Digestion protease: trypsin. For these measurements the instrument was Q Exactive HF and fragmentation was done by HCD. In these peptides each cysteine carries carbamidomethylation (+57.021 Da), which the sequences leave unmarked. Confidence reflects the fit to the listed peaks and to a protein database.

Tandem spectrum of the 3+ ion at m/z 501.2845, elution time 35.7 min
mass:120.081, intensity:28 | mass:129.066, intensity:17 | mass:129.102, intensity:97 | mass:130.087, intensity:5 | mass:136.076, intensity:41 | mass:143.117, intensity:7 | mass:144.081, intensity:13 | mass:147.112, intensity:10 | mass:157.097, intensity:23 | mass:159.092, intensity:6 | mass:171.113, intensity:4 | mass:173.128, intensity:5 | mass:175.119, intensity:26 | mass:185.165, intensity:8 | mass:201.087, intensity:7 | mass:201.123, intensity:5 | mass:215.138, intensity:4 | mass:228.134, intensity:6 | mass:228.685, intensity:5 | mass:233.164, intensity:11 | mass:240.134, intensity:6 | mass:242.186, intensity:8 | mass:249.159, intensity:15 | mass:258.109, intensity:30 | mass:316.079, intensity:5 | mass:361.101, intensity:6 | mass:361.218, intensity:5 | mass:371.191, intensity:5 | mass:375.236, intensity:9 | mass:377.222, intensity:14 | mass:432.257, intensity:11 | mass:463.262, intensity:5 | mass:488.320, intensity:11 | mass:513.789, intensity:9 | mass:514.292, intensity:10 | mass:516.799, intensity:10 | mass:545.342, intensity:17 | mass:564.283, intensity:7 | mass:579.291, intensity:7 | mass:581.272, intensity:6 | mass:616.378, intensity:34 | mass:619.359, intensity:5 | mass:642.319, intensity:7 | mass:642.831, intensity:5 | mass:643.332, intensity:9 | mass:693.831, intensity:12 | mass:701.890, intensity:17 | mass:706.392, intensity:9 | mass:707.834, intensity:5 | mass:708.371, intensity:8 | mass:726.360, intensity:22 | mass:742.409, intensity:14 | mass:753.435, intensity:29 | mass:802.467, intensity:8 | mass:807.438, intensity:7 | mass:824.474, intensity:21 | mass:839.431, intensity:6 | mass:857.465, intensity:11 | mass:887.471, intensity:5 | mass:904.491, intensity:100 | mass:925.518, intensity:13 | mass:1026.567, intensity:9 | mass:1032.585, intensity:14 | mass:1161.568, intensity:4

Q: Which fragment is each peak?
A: 175.12 y1 +R; 375.24 y3 +SL; 488.32 y4 +L; 619.36 y5 +M; 706.39 y6 +S; 807.44 y7 +T; 904.49 y8 +P; 1032.59 y9 +K; 516.80 y9++; 701.89 y13++; 157.10 b2 +VG; 228.13 b3 +A; 887.47 y8-NH3; 129.10 a2; 258.11 GAE internal; 371.19 GAEI internal

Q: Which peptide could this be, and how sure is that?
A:
1) VGAEIKPTSMLSLR 99%

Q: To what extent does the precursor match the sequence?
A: Theoretical m/z = 501.2851, thus error = -1.1 ppm.